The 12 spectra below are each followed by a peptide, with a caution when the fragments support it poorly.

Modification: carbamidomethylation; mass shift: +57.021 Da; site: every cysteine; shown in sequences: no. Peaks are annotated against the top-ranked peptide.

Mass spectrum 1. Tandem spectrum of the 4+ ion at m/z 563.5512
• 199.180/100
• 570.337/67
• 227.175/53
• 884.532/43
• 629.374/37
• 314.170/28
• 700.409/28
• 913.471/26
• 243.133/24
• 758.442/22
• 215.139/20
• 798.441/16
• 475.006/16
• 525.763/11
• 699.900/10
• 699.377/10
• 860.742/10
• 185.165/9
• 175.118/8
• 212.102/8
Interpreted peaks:
175.118  y1 +R
570.337  y5
699.377  y6 +E
798.441  y7 +V
913.471  y8 +D
525.763  y9^2 +H
227.175  b2 +II
199.180  a2
Candidate sequences:
1) IIVGVNKYQDAHDVEPALNR | fairly confident
PTMs: none
Elemental formula: C99H159N29O31
Calculated monoisotopic mass: 2250.1757 Da
Mass error: +0.0 ppm
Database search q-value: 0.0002
Taxon: Nitrososphaera viennensis
Neutral mass: 2250.176 Da
Order not shown by the fragments: V3-A11, P16-N19

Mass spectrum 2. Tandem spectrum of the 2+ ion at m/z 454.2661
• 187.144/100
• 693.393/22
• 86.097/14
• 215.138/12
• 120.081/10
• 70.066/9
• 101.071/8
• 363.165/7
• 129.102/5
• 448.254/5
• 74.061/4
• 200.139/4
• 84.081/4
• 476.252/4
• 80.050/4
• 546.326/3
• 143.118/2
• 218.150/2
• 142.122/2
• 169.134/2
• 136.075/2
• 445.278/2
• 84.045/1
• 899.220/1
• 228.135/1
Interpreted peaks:
218.150  y2 +AK
445.278  y4 +NI
546.326  y5 +T
693.393  y6 +F
215.138  b2 +TI
129.102  y1-H2O
200.139  y2-H2O
74.061  a1
187.144  a2
228.135  int(NI)
363.165  int(FTN)
476.252  int(IFTN)
84.081  imm(K-NH3)
86.097  imm(L/I)
120.081  imm(F)
Candidate sequences:
1) TIFTNIAK | confident
PTMs: none
Elemental formula: C42H70N10O12
Calculated monoisotopic mass: 906.5175 Da
Mass error: +0.2 ppm
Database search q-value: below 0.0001
Taxon: Nitrososphaera viennensis
Neutral mass: 906.518 Da
Order not shown by the fragments: T1-I2, N5-I6, A7-K8

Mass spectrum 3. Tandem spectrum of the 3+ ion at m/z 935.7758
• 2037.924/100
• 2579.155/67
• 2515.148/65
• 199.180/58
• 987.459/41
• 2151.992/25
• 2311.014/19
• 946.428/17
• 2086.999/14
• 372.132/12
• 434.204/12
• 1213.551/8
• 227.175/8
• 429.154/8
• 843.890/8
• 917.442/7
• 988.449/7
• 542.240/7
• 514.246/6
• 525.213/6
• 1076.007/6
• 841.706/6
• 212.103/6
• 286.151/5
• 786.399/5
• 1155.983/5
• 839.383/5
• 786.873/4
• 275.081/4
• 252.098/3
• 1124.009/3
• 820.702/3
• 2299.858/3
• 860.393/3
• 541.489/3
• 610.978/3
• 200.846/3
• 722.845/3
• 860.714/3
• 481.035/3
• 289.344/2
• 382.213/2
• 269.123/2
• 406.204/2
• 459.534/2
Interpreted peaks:
786.399  y7
946.428  y8 +C
722.845  y12^2
786.873  y14^2 +GA
843.890  y15^2 +N
917.442  y16^2 +F
2037.924  y18 +GM[+15.9949]
1076.007  y19^2 +I
2311.014  y20 +C
2579.155  y23 +GPN
227.175  b2 +II
2086.999  y19-CH4SO
2515.148  y23-CH4SO
199.180  a2
212.103  int(PN)
269.123  int(GPN)
275.081  int(NC)
372.132  int(PNC)
429.154  int(GPNC)
542.240  int(PNCIG)
Candidate sequences:
1) IIGPNCIGM[+15.9949]FNGANRLDCAFQGHAR | fairly confident
PTMs: oxidation on M9
Elemental formula: C118H185N39O35S3
Calculated monoisotopic mass: 2804.3057 Da
Mass error: -0.1 ppm
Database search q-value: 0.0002
Taxon: Nitrososphaera viennensis
Neutral mass: 2804.306 Da
Order not shown by the fragments: G3-N5, G8-M9, G12-A13, N14-D17, A19-R25

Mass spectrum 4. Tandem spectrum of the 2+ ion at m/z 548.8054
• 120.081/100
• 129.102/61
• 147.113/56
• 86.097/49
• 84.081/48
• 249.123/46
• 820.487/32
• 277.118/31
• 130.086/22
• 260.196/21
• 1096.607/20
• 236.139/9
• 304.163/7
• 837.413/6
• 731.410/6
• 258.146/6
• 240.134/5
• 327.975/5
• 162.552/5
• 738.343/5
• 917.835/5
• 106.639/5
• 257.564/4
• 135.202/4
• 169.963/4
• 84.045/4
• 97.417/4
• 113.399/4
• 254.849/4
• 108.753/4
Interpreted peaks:
147.113  y1 +K
260.196  y2 +I
820.487  y7
277.118  b2 +FE
738.343  b6
837.413  b7 +V
129.102  y1-H2O
130.086  y1-NH3
249.123  a2
1096.607  precursor
240.134  int(EK-H2O)
258.146  int(EK)
304.163  int(GFV)
84.045  imm(E-H2O)
84.081  imm(K-NH3)
86.097  imm(L/I)
120.081  imm(F)
Candidate sequences:
1) FEEKGFVIK | confident
PTMs: none
Elemental formula: C53H81N11O14
Calculated monoisotopic mass: 1095.5964 Da
Mass error: -0.2 ppm
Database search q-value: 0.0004
Taxon: Nitrososphaera viennensis
Neutral mass: 1095.596 Da
Order not shown by the fragments: F1-E2, E3-F6

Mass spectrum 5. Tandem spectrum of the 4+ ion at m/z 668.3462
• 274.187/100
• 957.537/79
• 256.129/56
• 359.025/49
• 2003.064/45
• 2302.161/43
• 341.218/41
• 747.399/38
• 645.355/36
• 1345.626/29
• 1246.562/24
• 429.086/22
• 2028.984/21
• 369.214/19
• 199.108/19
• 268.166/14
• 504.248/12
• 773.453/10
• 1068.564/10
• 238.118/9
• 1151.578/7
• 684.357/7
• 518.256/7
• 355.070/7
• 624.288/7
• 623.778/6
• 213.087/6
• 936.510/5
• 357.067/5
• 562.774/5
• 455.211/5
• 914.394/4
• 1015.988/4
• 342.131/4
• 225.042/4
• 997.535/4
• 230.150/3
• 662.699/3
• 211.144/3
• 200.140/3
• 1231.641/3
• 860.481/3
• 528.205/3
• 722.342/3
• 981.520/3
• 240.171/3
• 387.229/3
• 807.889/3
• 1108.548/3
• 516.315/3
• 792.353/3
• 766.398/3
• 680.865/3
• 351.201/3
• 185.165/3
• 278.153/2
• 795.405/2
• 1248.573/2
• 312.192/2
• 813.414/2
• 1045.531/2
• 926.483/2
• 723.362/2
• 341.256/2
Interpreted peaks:
274.187  y2 +VR
518.256  y4 +ED
747.399  y6 +TK
860.481  y7 +I
957.537  y8 +P
2302.161  y19
1151.578  y19^2
199.108  b2 +TP
256.129  b3 +G
369.214  b4 +I
807.889  b14^2
238.118  b3-H2O
351.201  b4-H2O
341.218  a4
211.144  int(IP)
213.087  int(PD)
230.150  int(TK)
268.166  int(PGI)
312.192  int(PIT)
342.131  int(PDE)
455.211  int(IPDE)
684.357  int(PITKED)
Candidate sequences:
1) TPGIPDELFERTEEVPITKEDVR | fairly confident
PTMs: none
Elemental formula: C117H188N30O41
Calculated monoisotopic mass: 2669.3548 Da
Mass error: +0.3 ppm
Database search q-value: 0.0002
Taxon: Nitrososphaera viennensis
Neutral mass: 2669.356 Da
Order not shown by the fragments: T1-P2, P5-E14, T18-K19, E20-D21, V22-R23

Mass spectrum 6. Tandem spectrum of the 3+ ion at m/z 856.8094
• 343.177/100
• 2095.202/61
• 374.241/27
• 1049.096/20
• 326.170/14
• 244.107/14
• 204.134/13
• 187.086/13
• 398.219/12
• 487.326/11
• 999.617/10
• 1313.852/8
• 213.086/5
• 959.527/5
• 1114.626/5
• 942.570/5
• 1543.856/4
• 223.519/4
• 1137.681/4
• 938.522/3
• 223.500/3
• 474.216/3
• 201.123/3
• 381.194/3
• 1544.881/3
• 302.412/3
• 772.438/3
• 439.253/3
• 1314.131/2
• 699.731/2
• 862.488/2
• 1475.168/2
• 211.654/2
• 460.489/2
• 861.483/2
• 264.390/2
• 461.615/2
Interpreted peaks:
204.134  y2 +GK
374.241  y4 +GL
487.326  y5 +I
999.617  y11
1543.856  y16
772.438  y16^2
2095.202  y21
343.177  b3 +VGW
474.216  b4 +M
213.086  int(PD)
244.107  int(GW)
326.170  int(PDL)
439.253  int(PDLL)
Candidate sequences:
1) VGWMPDLLLGHNVHGATIGIIGLGK | fairly confident
PTMs: none
Elemental formula: C118H190N32O30S
Calculated monoisotopic mass: 2567.4046 Da
Mass error: +0.7 ppm
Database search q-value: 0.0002
Taxon: Nitrososphaera viennensis
Neutral mass: 2567.406 Da
Order not shown by the fragments: V1-W3, P5-L9, G10-H14, G15-I20, G22-L23, G24-K25

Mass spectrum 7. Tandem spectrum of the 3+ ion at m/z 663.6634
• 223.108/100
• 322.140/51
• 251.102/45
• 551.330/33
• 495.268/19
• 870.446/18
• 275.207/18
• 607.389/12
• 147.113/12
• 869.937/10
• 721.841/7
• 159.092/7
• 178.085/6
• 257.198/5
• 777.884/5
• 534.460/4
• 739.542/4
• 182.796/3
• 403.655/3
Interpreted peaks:
147.113  y1 +K
275.207  y2 +K
777.884  y12^2
869.937  y14^2 +AL
251.102  b2 +SY
322.140  b3 +A
257.198  y2-H2O
223.108  a2
159.092  imm(W)
870.446  y14^2 13C
Candidate sequences:
1) SYALLWSSQREDYDKK | fairly confident
PTMs: none
Elemental formula: C89H133N23O29
Calculated monoisotopic mass: 1987.9640 Da
Mass error: +2.2 ppm
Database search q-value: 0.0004
Taxon: Nitrososphaera viennensis
Neutral mass: 1987.968 Da
Order not shown by the fragments: S1-Y2, L5-D14

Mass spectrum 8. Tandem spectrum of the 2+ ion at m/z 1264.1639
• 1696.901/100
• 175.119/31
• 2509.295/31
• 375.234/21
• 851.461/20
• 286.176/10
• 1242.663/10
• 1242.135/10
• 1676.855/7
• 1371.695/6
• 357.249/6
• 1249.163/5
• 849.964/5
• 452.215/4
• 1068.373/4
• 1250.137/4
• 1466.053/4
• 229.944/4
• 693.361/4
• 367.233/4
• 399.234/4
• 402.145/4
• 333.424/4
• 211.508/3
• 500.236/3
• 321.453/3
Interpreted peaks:
175.119  y1 +R
375.234  y3 +TV
851.461  y7
1696.901  y14
286.176  b3 +AIT
1676.855  b15
367.233  b4-H2O
Candidate sequences:
1) AITVFSPDGRLYQVEYAIETVR | tentative
Neutral mass: 2526.313 Da

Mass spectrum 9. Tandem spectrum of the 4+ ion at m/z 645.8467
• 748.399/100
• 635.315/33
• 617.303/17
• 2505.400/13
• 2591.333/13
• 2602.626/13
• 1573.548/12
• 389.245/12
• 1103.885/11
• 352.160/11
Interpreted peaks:
389.245  y3 +LEK
352.160  b3 +DVH
635.315  b6 +PSV
748.399  b7 +I
617.303  b6-H2O
Candidate sequences:
1) DVHPSVIVDGYNAAAEQALKLLEK | tentative
Neutral mass: 2579.358 Da

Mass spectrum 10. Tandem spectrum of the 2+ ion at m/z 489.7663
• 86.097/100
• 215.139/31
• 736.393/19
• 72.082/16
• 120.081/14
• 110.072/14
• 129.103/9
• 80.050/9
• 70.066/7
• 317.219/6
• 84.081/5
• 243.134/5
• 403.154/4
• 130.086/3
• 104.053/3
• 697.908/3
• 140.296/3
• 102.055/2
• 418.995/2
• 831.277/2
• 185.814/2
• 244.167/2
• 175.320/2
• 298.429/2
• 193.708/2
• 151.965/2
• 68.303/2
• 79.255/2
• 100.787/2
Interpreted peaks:
317.219  y3 +LGK
736.393  y8
243.134  b2 +LE
129.103  y1-H2O
130.086  y1-NH3
215.139  a2
84.081  imm(K-NH3)
86.097  imm(L/I)
102.055  imm(E)
120.081  imm(F)
Candidate sequences:
1) LEGAFGSLGK | tentative
Neutral mass: 977.518 Da

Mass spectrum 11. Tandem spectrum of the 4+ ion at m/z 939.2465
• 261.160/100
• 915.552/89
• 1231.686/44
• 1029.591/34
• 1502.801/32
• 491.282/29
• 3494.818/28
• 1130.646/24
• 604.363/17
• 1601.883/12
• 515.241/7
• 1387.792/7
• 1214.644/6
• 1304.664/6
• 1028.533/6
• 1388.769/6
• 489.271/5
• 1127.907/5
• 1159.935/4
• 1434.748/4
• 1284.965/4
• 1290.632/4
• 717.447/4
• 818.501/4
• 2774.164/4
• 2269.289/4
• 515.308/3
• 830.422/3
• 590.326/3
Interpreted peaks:
491.282  y4
604.363  y5 +L
717.447  y6 +L
818.501  y7 +T
915.552  y8 +P
1029.591  y9 +N
515.308  y9^2
1130.646  y10 +T
1231.686  y11 +T
1387.792  y13 +GV
1502.801  y14 +D
1601.883  y15 +V
261.160  b2 +IF
489.271  b4 +LD
590.326  b5 +T
1214.644  y11-NH3
Candidate sequences:
1) IFLDTANLDSIKKYNDMGLVDGVTTNPTLLSKEK | fairly confident
PTMs: none
Elemental formula: C166H273N41O55S
Calculated monoisotopic mass: 3752.9546 Da
Mass error: +0.6 ppm
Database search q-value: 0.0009
Taxon: Nitrososphaera viennensis
Neutral mass: 3752.957 Da
Order not shown by the fragments: I1-F2, L3-D4, A6-L19, G22-V23, S31-K34

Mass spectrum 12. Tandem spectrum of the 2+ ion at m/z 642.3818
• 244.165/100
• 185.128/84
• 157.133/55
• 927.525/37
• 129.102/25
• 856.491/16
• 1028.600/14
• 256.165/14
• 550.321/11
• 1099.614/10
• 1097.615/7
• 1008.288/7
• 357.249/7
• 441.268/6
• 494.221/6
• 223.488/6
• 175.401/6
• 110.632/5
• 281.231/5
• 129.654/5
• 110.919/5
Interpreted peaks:
244.165  y2 +PK
357.249  y3 +L
1028.600  y9
550.321  y10^2 +A
185.128  b2 +IA
256.165  b3 +A
129.102  y1-H2O
157.133  a2
Candidate sequences:
1) IAATAEKIELPK | fairly confident
PTMs: none
Elemental formula: C58H102N14O18
Calculated monoisotopic mass: 1282.7497 Da
Mass error: -0.5 ppm
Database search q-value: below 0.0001
Taxon: Nitrososphaera viennensis
Neutral mass: 1282.749 Da
Order not shown by the fragments: I1-A2, T4-E9, P11-K12

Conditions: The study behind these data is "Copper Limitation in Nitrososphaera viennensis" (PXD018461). The sample originates from Nitrososphaera viennensis EN76. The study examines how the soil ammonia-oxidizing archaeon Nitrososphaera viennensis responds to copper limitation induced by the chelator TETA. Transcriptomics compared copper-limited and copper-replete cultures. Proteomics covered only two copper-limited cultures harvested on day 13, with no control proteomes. The peptides come from proteins digested with trypsin. MS used: Q Exactive Plus. The software merged each recognised isotope cluster into one peak at charge 1.